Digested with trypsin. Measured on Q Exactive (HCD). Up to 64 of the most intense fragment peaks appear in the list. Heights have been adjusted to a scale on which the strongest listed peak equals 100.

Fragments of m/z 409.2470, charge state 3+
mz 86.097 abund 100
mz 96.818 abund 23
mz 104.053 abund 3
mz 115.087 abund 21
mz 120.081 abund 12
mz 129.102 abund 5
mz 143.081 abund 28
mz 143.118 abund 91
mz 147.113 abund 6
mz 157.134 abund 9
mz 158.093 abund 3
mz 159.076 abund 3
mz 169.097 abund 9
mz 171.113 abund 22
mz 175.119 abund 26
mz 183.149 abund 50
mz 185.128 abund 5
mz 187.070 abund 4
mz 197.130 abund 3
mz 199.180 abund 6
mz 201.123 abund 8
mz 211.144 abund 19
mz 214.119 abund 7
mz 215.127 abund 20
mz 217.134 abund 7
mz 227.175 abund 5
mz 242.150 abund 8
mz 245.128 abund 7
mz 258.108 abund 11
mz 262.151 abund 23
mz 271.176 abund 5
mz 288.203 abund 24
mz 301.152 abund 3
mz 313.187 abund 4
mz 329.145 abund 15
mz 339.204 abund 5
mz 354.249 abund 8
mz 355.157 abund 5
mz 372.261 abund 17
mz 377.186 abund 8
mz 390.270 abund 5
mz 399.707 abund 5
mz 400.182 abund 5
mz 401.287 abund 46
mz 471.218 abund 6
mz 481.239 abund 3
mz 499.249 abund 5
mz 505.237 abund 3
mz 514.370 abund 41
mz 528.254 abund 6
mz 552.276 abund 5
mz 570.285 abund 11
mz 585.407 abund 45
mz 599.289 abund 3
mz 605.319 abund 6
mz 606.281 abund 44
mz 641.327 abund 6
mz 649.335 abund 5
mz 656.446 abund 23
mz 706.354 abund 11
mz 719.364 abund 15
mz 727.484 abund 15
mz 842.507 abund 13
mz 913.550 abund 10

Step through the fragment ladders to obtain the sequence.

Precursor record: m/z 409.2470 | charge 3+ | neutral mass 1224.719 Da.

The y-ion series, read from the C-terminus, with a start of 19.018 (water plus a proton):
y1 175.119: +156.101 = R
y2 288.203: +113.084 = L/I
y3 401.287: +113.084 = L/I
y4 514.370: +113.083 = L/I
y5 585.407: +71.037 = A
y6 656.446: +71.039 = A
y7 727.484: +71.038 = A
y8 842.507: +115.023 = D
y9 913.550: +71.043 = A
Remaining mass between the last y ion and MH+: 312.18 = residues left unassigned

b series, read from the N-terminus, beginning at a proton (1.007):
b2 171.113: +170.106 = a gap that could be A + V, or G + L/I
b3 242.150: +71.037 = A
b4 313.187: +71.037 = A
b? 499.249: +186.062 = a gap that could be W, or A + D, or E + G
b? 570.285: +71.036 = A
b? 641.327: +71.042 = A

The steps fix [170.106 Da]AAADAAALLLR, where a mass stands for residues that they leave open. I and L are not distinguished.

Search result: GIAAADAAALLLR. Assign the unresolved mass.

The gap of 170.106 is GI, calculated 170.106.
Its calculated mass is 1224.719 Da, and the precursor gives 1224.719.

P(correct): 99%
Ions assigned:
175.119	y1
288.203	y2
401.287	y3
514.370	y4
585.407	y5
656.446	y6
727.484	y7
842.507	y8
913.550	y9
171.113	b2
242.150	b3
313.187	b4
499.249	b6
570.285	b7
641.327	b8
158.093	y1-NH3
271.176	y2-NH3
481.239	b6-H2O
552.276	b7-H2O
143.118	a2
115.087	int AA-CO
143.081	int AA
157.134	int IA-CO
159.076	int AD-CO
185.128	int IA
187.070	int AD
199.180	int LL-CO
214.119	int AAA
227.175	int LL
258.108	int AAD
329.145	int AAAD
86.097	immonium L/I